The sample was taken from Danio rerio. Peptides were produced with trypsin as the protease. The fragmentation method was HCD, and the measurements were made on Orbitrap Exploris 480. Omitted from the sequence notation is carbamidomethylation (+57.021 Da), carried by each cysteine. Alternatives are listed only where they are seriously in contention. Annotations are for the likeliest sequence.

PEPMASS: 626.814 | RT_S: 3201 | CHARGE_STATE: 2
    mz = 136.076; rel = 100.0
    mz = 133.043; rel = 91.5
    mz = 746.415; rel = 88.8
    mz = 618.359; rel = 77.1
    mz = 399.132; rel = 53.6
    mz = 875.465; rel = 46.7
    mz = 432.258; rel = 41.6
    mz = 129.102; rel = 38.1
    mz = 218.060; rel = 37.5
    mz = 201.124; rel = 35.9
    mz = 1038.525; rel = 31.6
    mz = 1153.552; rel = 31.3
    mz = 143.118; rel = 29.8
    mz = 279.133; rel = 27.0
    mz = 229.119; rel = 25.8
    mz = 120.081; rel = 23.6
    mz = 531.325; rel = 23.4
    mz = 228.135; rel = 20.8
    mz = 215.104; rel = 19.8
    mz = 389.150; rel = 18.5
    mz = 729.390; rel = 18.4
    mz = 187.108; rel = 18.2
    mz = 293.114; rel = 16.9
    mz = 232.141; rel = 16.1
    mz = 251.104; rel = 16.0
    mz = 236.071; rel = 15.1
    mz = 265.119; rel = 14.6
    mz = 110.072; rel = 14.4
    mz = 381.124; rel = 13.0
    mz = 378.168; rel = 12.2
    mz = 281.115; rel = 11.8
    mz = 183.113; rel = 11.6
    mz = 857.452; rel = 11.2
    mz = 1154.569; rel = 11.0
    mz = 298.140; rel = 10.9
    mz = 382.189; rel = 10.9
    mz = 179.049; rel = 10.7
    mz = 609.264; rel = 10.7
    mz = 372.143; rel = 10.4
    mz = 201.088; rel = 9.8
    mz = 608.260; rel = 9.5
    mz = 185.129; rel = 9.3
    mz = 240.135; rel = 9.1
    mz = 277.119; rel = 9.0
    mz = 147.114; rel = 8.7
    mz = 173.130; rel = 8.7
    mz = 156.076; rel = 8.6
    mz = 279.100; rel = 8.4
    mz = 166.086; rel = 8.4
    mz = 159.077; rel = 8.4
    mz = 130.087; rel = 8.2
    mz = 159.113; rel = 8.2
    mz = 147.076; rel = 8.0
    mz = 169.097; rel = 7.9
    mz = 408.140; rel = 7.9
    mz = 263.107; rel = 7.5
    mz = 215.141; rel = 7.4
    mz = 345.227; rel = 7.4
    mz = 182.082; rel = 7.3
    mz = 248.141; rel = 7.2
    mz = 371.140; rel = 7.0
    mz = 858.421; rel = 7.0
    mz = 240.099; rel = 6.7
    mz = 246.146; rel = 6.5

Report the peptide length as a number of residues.
11 residues.

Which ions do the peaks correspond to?
232.141,y2 +GR
345.227,y3 +I
432.258,y4 +S
531.325,y5 +V
618.359,y6 +S
746.415,y7 +Q
875.465,y8 +E
1038.525,y9 +Y
1153.552,y10 +D
215.104,b2 +VD
378.168,b3 +Y
729.390,y7-NH3
857.452,y8-H2O
187.108,a2
173.130,internal-SI-CO
183.113,internal-SI-H2O
201.124,internal-SI
251.104,internal-DY-CO
265.119,internal-YE-CO
279.100,internal-DY
293.114,internal-YE
408.140,internal-DYE
136.076,Imm-Y

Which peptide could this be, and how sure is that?
#1 VDYEQSVSIGR (confidence 99%)

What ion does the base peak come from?
Assignment for m/z 136.076: Imm-Y, i.e. the immonium ion of tyrosine.

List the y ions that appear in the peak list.
y2, y3, y4, y5, y6, y7, y8, y9 and y10.

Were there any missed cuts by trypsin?
None.